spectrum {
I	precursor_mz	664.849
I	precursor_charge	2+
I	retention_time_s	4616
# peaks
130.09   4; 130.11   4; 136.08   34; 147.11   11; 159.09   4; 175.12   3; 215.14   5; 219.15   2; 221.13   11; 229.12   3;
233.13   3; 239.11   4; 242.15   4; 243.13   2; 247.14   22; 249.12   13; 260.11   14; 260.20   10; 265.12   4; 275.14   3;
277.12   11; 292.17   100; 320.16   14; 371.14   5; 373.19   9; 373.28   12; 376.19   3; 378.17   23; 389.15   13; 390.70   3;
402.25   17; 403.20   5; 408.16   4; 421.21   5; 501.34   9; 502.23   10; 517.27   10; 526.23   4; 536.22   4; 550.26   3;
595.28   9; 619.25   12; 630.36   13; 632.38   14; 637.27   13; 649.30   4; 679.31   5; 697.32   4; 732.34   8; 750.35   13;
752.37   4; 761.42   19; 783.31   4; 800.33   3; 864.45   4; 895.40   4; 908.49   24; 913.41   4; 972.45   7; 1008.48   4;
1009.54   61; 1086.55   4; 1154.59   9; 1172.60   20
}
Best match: (cam)-VYTFEMQIIK (0.80); or none of these (0.20)
Measured neutral mass: 1327.683 Da
Fragment assignments: {"292.17": "a2", "1009.54": "y8", "136.08": "imm. Y", "908.49": "y7", "378.17": "internal-TFE", "1172.60": "y9", "761.42": "y6", "632.38": "y5", "260.11": "internal-MQ", "320.16": "b2", "249.12": "internal-TF", "389.15": "internal-EMQ", "373.28": "y3", "147.11": "y1", "221.13": "internal-TF-CO", "277.12": "internal-FE", "260.20": "y2", "502.23": "internal-EMQI", "501.34": "y4", "1154.59": "y9-H2O", "373.19": "internal-MQI", "421.21": "b3", "371.14": "internal-EMQ-H2O", "403.20": "b3-H2O", "679.31": "b5-H2O", "408.16": "internal-FEM", "130.09": "y1-NH3", "697.32": "b5", "242.15": "internal-QI", "265.12": "internal-YT", "536.22": "internal-FEMQ", "550.26": "b4-H2O"}

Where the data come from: The sample was obtained from Mus musculus. Sample conditions: material: soleus muscle fiber sarcoplasm, laser-microdissected; extract: tryptic digest. Proteins were subjected to digestion with trypsin. The instrument was Q Exactive.